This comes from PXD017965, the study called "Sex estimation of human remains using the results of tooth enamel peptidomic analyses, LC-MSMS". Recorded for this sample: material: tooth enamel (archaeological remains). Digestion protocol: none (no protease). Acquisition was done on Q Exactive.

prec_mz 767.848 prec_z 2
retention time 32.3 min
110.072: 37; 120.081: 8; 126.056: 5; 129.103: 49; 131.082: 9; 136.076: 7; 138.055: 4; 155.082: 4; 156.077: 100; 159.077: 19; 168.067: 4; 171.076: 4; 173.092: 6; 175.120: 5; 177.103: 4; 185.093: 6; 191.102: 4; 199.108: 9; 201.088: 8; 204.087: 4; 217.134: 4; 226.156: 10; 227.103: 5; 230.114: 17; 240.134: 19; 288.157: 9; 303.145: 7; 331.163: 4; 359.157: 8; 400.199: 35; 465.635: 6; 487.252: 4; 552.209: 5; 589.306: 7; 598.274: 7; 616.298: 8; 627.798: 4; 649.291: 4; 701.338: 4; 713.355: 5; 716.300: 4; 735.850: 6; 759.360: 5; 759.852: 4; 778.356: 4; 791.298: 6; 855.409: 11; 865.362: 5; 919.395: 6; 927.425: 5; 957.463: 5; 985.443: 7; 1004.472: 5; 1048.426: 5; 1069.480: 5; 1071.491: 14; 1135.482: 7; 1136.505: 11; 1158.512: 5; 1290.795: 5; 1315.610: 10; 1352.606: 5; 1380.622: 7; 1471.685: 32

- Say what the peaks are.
  * 156.077 = y1
* 110.072 = imm H
* 400.199 = y3
* 159.077 = b2
* 230.114 = b3
* 1071.491 = b10-CH4SO
* 131.082 = a2
* 616.298 = b6
* 359.157 = b4
* 120.081 = imm F
* 201.088 = internal-AE
* 303.145 = y2
* 173.092 = internal-AE-CO
* 919.395 = y7
* 791.298 = y6
* 735.850 = prec-CH4SO^2
* 331.163 = a4
* 487.252 = b5

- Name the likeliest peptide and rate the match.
  SAAEKEKEM[+15.9949]DPFH (confident, 99%)